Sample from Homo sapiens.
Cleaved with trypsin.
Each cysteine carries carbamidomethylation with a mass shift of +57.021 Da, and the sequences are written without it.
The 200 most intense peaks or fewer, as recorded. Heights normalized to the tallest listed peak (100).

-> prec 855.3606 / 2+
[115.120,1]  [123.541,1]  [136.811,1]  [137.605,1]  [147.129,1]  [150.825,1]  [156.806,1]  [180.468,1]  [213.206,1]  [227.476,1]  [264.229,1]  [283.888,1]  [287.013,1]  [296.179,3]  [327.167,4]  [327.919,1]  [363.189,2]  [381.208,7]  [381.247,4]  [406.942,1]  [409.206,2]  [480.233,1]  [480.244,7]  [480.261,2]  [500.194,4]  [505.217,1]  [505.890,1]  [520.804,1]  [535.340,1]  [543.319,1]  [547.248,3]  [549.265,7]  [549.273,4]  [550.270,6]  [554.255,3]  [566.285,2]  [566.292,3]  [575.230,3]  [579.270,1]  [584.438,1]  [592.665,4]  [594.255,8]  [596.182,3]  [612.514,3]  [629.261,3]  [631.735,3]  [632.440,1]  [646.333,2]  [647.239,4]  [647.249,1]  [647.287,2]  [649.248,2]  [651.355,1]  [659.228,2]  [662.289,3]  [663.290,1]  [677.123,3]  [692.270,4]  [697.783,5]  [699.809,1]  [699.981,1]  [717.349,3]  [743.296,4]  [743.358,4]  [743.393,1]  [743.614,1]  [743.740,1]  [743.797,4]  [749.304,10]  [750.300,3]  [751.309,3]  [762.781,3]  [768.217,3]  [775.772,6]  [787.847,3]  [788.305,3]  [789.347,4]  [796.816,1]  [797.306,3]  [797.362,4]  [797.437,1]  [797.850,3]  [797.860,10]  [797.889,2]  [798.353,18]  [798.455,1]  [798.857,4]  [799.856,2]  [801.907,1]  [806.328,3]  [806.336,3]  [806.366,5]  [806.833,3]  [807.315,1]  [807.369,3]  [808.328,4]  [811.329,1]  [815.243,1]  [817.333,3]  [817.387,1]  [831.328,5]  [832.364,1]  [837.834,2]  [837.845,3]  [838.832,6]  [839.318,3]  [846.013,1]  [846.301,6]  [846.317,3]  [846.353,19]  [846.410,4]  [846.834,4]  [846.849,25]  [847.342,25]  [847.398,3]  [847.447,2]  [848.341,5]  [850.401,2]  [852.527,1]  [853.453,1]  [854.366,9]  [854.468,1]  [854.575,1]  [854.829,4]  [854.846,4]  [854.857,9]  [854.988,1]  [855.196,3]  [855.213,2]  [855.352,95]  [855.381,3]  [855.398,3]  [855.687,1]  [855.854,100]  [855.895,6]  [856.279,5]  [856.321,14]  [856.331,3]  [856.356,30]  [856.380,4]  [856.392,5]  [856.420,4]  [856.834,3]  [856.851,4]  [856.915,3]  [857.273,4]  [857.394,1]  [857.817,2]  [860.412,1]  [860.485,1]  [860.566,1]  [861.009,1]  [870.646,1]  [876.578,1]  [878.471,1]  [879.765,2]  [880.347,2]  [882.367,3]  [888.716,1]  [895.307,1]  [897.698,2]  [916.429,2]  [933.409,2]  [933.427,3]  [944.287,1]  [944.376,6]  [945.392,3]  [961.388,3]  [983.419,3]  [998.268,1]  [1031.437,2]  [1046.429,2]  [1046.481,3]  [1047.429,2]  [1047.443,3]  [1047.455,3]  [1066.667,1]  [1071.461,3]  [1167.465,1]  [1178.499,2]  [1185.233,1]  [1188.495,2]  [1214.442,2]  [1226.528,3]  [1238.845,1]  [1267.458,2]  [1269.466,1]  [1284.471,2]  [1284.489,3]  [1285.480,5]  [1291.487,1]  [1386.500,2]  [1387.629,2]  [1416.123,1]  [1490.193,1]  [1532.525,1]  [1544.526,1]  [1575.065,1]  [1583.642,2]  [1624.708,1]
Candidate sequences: {"QPTVAS[Phospho]PAESDEENR": "90%"}
Chemical formula: C65H105N20O32P; Error: +7.3 ppm; Explained intensity: 26%; From protein: DNA-binding protein SATB1 (SATB1, Q01826); Location: 628-642; Observed mass: 1708.707 Da; Stretches of unproven order: Q1-T3, A5-S6, P7-A8, S10-D11, E12-R15
What each peak is: b3 (327.17); b4-NH3 (409.21); b5-NH3 (480.24); internal PAESD (500.19); y4 (547.25); b6-H3PO4 (566.29); b6-NH3 (647.24); y12++ (692.27); b7-H2O (743.30); y6 (749.30); precursor-H3PO4++ (806.37); b8 (832.36); precursor-H2O++ (846.35); precursor-NH3++ (846.83); precursor-H2O++ M+1 (846.85); precursor++ (855.35); a9 (933.41); b9-NH3 (944.38); b9 (961.39); y9 (1046.43); y11-NH3 (1267.46); y11 (1284.47)